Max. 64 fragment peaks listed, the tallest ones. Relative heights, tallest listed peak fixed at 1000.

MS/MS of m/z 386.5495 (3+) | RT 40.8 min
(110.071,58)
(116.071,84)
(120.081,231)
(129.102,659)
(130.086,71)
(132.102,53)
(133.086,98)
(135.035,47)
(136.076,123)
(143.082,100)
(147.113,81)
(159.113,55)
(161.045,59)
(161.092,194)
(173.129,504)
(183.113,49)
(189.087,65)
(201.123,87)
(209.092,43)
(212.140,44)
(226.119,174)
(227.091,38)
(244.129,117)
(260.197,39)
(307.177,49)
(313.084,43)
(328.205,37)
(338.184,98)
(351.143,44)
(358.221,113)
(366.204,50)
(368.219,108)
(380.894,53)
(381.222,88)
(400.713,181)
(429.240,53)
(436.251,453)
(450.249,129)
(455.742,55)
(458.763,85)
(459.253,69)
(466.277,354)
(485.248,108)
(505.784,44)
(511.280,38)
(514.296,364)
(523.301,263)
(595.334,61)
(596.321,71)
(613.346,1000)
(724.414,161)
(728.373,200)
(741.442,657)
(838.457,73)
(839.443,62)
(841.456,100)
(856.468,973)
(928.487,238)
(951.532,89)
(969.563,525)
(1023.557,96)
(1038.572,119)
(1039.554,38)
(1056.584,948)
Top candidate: TSLDKFYRK
Chance of being right: 99%
Alternative assignments: none in contention
Elemental formula: C53H84N14O15
Calculated monoisotopic mass: 1156.6241 Da
Precursor mass error: +2.3 ppm
Share of listed intensity explained: 59%
Bond coverage: 7 of 8
Protein: Dual specificity mitogen-activated protein kinase kinase 3 (MAP2K3, P46734)
Location: 145-153
Stretches of unproven order: Y7-R8
Peak identities:
* 147.113 = y1
* 466.277 = y3
* 613.346 = y4
* 307.177 = y4^2
* 741.442 = y5
* 856.468 = y6
* 1056.584 = y8
* 189.087 = b2
* 129.102 = y1-H2O
* 130.086 = y1-NH3
* 595.334 = y4-H2O
* 596.321 = y4-NH3
* 724.414 = y5-NH3
* 838.457 = y6-H2O
* 839.443 = y6-NH3
* 1038.572 = y8-H2O
* 1039.554 = y8-NH3
* 161.092 = a2
* 173.129 = internal SL-CO
* 183.113 = internal SL-H2O
* 201.123 = internal SL
* 244.129 = internal DK
* 120.081 = immonium F
* 136.076 = immonium Y

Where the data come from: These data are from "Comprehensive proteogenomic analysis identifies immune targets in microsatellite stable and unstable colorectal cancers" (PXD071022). Sample from Homo sapiens. Sample conditions: material: primary tumor tissue (colon); clinical group: colorectal adenocarcinoma; extract: HLA class I peptides (W6/32 immunoprecipitation). No digest: the peptides were measured without adding a protease. Spectra were acquired on Orbitrap Ascend.